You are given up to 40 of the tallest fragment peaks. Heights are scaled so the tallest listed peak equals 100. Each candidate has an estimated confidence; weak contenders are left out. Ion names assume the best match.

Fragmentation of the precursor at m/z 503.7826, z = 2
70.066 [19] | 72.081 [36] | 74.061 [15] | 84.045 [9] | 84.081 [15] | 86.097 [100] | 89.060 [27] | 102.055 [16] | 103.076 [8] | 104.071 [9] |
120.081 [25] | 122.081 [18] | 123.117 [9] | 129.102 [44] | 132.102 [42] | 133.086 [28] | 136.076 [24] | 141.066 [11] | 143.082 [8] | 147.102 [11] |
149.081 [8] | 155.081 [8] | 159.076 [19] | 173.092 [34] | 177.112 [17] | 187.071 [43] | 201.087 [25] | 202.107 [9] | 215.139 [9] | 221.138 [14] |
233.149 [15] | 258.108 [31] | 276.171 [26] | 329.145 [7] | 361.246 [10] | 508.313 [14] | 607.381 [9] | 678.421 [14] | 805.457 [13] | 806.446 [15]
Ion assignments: y1 +L (132.10), y2 +T (233.15), y3 +K (361.25), y4 +F (508.31), y5 +V (607.38), y6 +A (678.42), b2 +GE (187.07), b3 +A (258.11), b4 +A (329.15), y2-H2O (215.14), a2 (159.08), internal AA (143.08), internal EA-CO (173.09), internal EA (201.09), internal FK (276.17), imm V (72.08), imm T (74.06), imm E-H2O (84.05), imm K-NH3 (84.08), imm L/I (86.10), imm E (102.06), imm F (120.08)
Proposed peptide: GEAAAVFKTL
Probability: 0.99
Other candidates: none close
Modified residues: none | Elemental formula: C46H75N11O14 | Theoretical neutral mass: 1005.5495 Da | Mass error: +1.1 ppm | Matched intensity: 64% | Backbone bonds with an ion: 8 of 9 | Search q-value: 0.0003 | Protein's organism: Homo sapiens | Measured neutral mass: 1005.551 Da | Order not shown by the fragments: G1-E2

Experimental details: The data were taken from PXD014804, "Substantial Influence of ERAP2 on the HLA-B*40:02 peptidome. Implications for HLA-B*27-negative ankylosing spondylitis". The sample was obtained from Homo sapiens. Recorded for this sample: strain: HMy2.C1R transfected with HLA-B*40:02; material: B lymphoblastoid cells; extract: HLA class I-bound peptides (W6/32 immunoaffinity, acid elution). The peptides went into the measurement without being digested by a protease. Mass spectrometer: Q Exactive. Fragmentation method: HCD.